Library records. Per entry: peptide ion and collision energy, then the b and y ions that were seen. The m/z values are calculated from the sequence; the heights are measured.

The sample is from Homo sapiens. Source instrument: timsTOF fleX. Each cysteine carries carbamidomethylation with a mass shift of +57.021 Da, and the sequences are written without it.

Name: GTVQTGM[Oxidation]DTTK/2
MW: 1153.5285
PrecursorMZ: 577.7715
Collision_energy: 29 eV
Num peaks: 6
769.340 100 y(7)+
806.335 94 b(8)+
897.398 53 y(8)+
907.383 52 b(9)+
996.467 77 y(9)+
1008.430 15 b(10)+

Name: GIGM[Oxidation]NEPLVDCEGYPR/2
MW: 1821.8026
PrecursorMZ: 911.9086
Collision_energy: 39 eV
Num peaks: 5
896.357 85 y(7)+
927.460 100 b(9)+
995.425 52 y(8)+
1042.487 87 b(10)+
1205.562 62 y(10)+

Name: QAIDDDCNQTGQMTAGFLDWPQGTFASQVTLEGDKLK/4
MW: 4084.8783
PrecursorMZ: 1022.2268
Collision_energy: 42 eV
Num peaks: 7
903.515 39 y(8)+
909.983 64 y(17)++
932.341 41 b(8)+
1003.023 100 y(18)++
1060.400 32 b(9)+
1060.537 82 y(19)++
1117.079 77 y(20)++

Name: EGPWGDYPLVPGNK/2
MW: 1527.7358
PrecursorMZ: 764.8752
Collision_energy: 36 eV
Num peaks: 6
887.499 100 y(8)+
1002.525 45 y(9)+
1015.452 40 b(9)+
1059.547 31 y(10)+
1114.520 57 b(10)+
1399.700 11 y(13)+

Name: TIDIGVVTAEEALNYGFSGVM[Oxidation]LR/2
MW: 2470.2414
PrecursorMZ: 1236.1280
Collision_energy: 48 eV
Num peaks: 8
698.408 100 b(7)+
825.429 35 y(7)+
870.493 44 b(9)+
882.450 14 y(8)+
999.536 75 b(10)+
1045.514 38 y(9)+
1128.578 32 b(11)+
1159.556 59 y(10)+

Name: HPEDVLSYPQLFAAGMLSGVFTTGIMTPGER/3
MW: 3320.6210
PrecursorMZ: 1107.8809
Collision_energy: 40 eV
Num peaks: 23
559.283 16 y(5)+
690.324 8 y(6)+
749.372 47 b(13)++
778.373 9 b(7)+
803.408 8 y(7)+
848.923 55 y(16)++
860.429 40 y(8)+
877.434 36 y(17)++
878.922 78 b(16)++
912.953 40 y(18)++
935.464 36 b(17)++
941.436 51 b(8)+
948.471 30 y(19)++
961.477 37 y(9)+
978.980 39 b(18)++
1007.491 23 b(19)++
1057.025 100 b(20)++
1062.525 69 y(10)+
1078.548 52 y(21)++
1130.559 64 b(21)++
1181.083 18 b(22)++
1209.593 10 y(11)+
1308.662 10 y(12)+

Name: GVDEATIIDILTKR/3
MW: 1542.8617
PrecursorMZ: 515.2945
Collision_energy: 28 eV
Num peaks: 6
686.336 10 b(7)+
858.541 40 y(7)+
914.447 21 b(9)+
971.625 68 y(8)+
1072.672 100 y(9)+
1143.710 34 y(10)+

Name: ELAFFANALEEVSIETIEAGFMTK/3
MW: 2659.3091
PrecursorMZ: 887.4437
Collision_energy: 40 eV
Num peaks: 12
793.388 27 b(7)+
864.425 37 b(8)+
896.455 41 y(8)+
977.509 26 b(9)+
997.502 100 y(9)+
1027.012 29 y(19)++
1100.546 32 y(20)++
1106.552 34 b(10)+
1126.545 55 y(10)+
1235.594 8 b(11)+
1239.629 29 y(11)+
1334.663 29 b(12)+

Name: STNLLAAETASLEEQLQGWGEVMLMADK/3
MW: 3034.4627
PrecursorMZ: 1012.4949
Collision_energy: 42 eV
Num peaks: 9
800.415 67 b(8)+
901.463 17 b(9)+
936.453 41 y(8)+
972.500 46 b(10)+
988.976 100 y(17)++
993.474 75 y(9)+
1032.492 71 y(18)++
1059.532 19 b(11)+
1301.658 96 b(13)+